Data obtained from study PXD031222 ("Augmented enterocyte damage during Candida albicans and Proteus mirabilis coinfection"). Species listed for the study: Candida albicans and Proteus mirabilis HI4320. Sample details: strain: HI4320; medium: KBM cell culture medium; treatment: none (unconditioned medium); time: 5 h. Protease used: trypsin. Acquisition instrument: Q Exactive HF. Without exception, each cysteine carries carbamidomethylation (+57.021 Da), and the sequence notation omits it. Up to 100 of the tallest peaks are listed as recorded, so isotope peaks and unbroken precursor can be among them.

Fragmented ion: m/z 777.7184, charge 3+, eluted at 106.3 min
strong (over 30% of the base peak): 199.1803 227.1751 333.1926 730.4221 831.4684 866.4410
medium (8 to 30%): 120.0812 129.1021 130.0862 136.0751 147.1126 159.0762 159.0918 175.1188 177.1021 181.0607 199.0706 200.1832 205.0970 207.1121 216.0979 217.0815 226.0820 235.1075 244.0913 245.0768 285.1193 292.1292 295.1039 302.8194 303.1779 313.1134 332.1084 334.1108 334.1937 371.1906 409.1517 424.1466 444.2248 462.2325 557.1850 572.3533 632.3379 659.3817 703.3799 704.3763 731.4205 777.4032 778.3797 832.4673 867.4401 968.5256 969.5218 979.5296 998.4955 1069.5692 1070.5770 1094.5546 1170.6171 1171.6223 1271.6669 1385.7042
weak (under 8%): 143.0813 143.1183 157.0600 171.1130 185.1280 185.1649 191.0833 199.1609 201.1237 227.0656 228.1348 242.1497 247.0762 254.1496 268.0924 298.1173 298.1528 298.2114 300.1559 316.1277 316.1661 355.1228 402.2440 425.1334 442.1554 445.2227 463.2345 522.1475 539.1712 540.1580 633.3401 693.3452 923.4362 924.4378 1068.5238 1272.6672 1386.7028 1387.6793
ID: LLASMDEWNTTTHTASGLVQR, secure
Modified residues: none; Precursor error: +0.4 ppm; Source protein: Oligoribonuclease (orn, B4F1Z7); Precursor neutral mass: 2330.133 Da; Order not fixed by the main ion series: S4-W8, G17-L18
Fragment assignments: a2 (199.18), b2 (227.18), y8 (831.47), y7 (730.42), Imm-W (159.09), y9 (968.53), y1 (175.12), y10 (1069.57), y8 iso1 (832.47), y11 (1170.62), y6 (659.38), y12 (1271.67), a2 iso1 (200.18), y7 iso1 (731.42), y9 iso1 (969.52), y11 iso1 (1171.62), int ASG (216.10), y10 iso1 (1070.58), y13 (1385.70), y5 (572.35), y2 (303.18), y12 iso1 (1272.67), b3 (298.21), y13 iso1 (1386.70), y3 (402.24)